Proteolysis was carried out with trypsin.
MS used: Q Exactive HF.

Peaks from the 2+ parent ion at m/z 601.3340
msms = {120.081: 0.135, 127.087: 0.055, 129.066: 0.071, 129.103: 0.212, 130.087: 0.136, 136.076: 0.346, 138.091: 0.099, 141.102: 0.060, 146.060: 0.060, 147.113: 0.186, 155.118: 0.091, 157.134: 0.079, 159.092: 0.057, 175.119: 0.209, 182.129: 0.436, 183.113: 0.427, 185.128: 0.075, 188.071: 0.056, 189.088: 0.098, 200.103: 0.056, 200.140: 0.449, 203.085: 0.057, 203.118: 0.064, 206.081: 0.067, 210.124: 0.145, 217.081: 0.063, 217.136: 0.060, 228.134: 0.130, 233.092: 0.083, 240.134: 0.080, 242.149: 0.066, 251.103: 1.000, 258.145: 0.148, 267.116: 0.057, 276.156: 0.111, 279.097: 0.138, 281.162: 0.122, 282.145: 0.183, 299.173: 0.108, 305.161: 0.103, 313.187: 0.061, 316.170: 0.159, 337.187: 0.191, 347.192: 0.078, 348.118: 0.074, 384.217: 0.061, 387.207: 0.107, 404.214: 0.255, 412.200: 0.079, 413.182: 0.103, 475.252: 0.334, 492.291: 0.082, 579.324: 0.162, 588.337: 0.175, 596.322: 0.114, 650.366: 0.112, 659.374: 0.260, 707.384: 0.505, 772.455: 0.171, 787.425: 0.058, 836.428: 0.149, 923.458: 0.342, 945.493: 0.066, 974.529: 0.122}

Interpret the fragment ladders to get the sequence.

The precursor ion (m/z 601.3340, charge 2+) has a neutral mass of 1200.653 Da.

The y-ion series, read from the C-terminus, with a start of 19.018 (water plus a proton):
y1 147.113: +128.095 = K
y2 276.156: +129.043 = E
y3 347.192: +71.036 = A
y4 404.214: +57.022 = G
y5 475.252: +71.038 = A
y6 588.337: +113.085 = L/I
y7 659.374: +71.037 = A
y8 772.455: +113.081 = L/I
y10 974.529: +202.074 = a gap consistent with A + M, or D + S
Difference between MH+ and the last y ion: 227.13 = a gap consistent with A + R, or L/I + N, or Q + V

The b series goes from the N-terminus, and its starting value is a proton (1.007):
b2 228.134: +227.127 = a gap consistent with A + R, or L/I + N, or Q + V
b3 299.173: +71.039 = A

The complement of y 772.455 lies 131.04 from b 299.173: M

That gives [227.127 Da]AMLALAGAEK; these steps do not settle the rest. Mass does not tell L from I, so L stands for either.

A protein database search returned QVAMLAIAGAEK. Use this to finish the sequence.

- QV: calculated 227.127, observed 227.127
Calculated mass 1200.654 Da; observed 1200.653 Da.

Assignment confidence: almost certain
Peak identities:
mz,ion
147.113,y1
276.156,y2
347.192,y3
404.214,y4
475.252,y5
588.337,y6
659.374,y7
772.455,y8
974.529,y10
228.134,b2
299.173,b3
129.103,y1-H2O
130.087,y1-NH3
258.145,y2-H2O
210.124,b2-H2O
281.162,b3-H2O
282.145,b3-NH3
412.200,b4-H2O
413.182,b4-NH3
596.322,b6-H2O
200.140,a2
200.103,int(AGA)
242.149,int(IAG)
313.187,int(AIAG)
316.170,int(AML)
387.207,int(AMLA)